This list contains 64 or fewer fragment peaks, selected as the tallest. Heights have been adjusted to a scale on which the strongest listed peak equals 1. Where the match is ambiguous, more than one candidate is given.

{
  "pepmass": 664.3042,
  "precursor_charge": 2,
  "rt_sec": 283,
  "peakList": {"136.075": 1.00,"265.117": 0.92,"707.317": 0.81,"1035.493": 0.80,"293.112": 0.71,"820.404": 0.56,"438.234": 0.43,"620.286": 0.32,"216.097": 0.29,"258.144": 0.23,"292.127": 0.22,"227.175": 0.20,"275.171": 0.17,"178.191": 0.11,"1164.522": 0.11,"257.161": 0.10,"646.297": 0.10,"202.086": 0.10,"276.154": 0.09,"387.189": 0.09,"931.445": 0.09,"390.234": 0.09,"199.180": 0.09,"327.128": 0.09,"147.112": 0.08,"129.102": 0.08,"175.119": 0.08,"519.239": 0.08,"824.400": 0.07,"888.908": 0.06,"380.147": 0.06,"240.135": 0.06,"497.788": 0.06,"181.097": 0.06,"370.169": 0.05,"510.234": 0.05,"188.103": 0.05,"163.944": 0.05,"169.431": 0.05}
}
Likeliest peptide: YESQLSTNEEK - high
Modifications: none
Elemental formula: C55H86N14O24
Theoretical neutral mass: 1326.5939 Da
Mass error: -0.1 ppm
Bonds covered: 8 of 10
Measured neutral mass: 1326.594 Da
Order taken from the database: Y1-E2, N8-E9
Peak labels: [(129.102, "y1-H2O"), (136.075, "Imm-Y"), (147.112, "y1"), (188.103, "int SQ-CO"), (216.097, "int SQ"), (258.144, "y2-H2O"), (265.117, "a2"), (276.154, "y2"), (293.112, "b2"), (380.147, "b3"), (387.189, "y3-H2O"), (519.239, "y4"), (620.286, "y5"), (707.317, "y6"), (820.404, "y7"), (1035.493, "y9")]

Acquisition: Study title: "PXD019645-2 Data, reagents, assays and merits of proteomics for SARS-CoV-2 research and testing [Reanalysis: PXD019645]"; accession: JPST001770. Peptides were generated by digestion with trypsin. The instrument used was Orbitrap Fusion Lumos.